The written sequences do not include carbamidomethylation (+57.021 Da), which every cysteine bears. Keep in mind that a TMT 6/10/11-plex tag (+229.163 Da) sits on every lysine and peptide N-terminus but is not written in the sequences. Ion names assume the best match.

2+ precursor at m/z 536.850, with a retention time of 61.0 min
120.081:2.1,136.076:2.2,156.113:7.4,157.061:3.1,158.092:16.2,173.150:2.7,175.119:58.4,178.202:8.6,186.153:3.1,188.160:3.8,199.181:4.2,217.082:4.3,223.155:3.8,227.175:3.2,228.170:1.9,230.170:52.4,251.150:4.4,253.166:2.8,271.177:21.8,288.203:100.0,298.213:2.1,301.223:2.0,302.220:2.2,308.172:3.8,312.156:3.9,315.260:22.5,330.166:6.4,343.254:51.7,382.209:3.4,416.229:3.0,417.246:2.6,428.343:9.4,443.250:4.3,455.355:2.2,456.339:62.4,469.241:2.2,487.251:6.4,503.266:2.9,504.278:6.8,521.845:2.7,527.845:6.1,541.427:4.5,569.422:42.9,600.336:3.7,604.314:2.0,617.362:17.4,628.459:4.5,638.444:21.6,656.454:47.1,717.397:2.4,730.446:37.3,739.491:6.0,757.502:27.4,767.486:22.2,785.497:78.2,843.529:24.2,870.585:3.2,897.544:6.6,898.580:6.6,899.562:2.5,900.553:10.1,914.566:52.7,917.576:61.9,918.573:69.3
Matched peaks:
175.12 y1 +R
288.20 y2 +L
417.25 y3 +E
504.28 y4 +S
617.36 y5 +I
730.45 y6 +I
343.25 b1 +L
456.34 b2 +I
569.42 b3 +I
656.45 b4 +S
785.50 b5 +E
898.58 b6 +L
158.09 y1-NH3
271.18 y2-NH3
487.25 y4-NH3
600.34 y5-NH3
638.44 b4-H2O
767.49 b5-H2O
315.26 a1
428.34 a2
541.43 a3
628.46 a4
757.50 a5
870.59 a6
527.85 precursor-H2O²⁺
199.18 int. II-CO
217.08 int. SE
227.18 int. II
312.16 int. ISE-H2O
330.17 int. ISE
443.25 int. IISE
230.17 intact tag
Best hit: LIISELR - 90%
Modifications: only the fixed ones
Bonds covered: 6 of 6
Precursor neutral mass: 1071.685 Da

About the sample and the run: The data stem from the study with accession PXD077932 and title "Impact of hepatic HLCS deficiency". Source organism: Mus musculus. Proteolytic enzyme: trypsin. The instrument in this experiment was Orbitrap Fusion Lumos; ions were fragmented by HCD.